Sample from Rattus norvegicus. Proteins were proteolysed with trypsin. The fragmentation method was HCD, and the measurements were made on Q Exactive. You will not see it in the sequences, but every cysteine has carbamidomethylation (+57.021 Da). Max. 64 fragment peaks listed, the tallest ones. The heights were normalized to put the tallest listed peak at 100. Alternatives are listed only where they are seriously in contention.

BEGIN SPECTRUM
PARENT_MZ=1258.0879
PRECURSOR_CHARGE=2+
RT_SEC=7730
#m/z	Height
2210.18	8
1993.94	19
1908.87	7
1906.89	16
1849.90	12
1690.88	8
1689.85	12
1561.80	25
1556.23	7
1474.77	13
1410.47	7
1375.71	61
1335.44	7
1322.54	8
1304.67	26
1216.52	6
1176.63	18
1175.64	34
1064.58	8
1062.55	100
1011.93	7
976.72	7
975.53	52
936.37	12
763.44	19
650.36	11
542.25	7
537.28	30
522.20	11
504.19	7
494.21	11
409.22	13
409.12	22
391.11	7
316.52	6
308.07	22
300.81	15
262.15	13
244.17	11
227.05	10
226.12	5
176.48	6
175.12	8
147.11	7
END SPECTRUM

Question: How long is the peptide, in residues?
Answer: Peptide length = 22 residues.

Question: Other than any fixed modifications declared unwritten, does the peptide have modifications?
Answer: Yes, the peptide carries oxidation on M2.

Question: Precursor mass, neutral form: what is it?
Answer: 2514.161 Da, where the mass equals 2 times (m/z − 1.00728).

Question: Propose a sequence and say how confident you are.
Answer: CM(+15.99)TLSGCQSVAEISPDLIQFSR
Est. probability: 99%

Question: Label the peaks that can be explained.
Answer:
1062.55  y9
1375.71  y12
975.53  y8
1175.64  y10
537.28  y4
1304.67  y11
1561.80  y14
409.12  b3
308.07  b2
1993.94  y18
763.44  y6
1474.77  y13
409.22  y3
262.15  y2
1849.90  y16
1689.85  y15
650.36  y5
522.20  b4
494.21  a4
1322.54  b12-H2O
175.12  y1
391.11  b3-H2O
504.19  b4-H2O

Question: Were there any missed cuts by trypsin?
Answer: None were missed.